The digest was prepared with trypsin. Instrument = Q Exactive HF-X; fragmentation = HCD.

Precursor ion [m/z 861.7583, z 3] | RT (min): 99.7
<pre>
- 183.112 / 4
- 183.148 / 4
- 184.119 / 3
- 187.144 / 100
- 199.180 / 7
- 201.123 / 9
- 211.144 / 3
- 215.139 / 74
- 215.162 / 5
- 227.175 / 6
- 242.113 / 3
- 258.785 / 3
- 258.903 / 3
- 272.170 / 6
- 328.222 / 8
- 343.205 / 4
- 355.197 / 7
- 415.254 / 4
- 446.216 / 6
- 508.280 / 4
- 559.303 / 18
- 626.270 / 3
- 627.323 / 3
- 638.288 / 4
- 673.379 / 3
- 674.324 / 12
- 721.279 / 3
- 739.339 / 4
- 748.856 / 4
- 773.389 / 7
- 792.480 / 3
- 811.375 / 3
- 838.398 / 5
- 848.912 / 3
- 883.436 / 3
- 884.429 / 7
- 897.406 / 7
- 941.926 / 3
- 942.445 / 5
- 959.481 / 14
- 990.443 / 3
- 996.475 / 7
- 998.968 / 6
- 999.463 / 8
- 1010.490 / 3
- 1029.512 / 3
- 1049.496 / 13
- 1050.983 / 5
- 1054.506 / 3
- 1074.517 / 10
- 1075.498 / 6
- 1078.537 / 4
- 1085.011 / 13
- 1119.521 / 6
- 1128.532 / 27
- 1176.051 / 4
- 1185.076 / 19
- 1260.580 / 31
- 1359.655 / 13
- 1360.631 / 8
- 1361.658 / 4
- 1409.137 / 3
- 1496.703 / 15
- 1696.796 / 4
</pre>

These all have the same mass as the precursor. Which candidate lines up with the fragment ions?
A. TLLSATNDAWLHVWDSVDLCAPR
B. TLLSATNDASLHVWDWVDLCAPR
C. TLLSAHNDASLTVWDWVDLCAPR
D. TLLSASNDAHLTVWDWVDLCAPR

Best fit: B

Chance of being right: 99%
Interpreted peaks:
272.170 y2
343.205 y3
446.216 y4
559.303 y5
674.324 y6
773.389 y7
959.481 y8
1074.517 y9
1260.580 y10
1359.655 y11
1496.703 y12
748.856 y12^2
1696.796 y14
848.912 y14^2
884.429 y15^2
998.968 y17^2
1049.496 y18^2
1085.011 y19^2
1128.532 y20^2
1185.076 y21^2
215.139 b2
328.222 b3
415.254 b4
942.445 y8-NH3
990.443 y17-NH3^2
1119.521 y20-H2O^2
1176.051 y21-H2O^2
187.144 a2
183.112 int(LS-H2O)
199.180 int(LL-CO)
201.123 int(LS)
227.175 int(LL)
999.463 y17^2 13C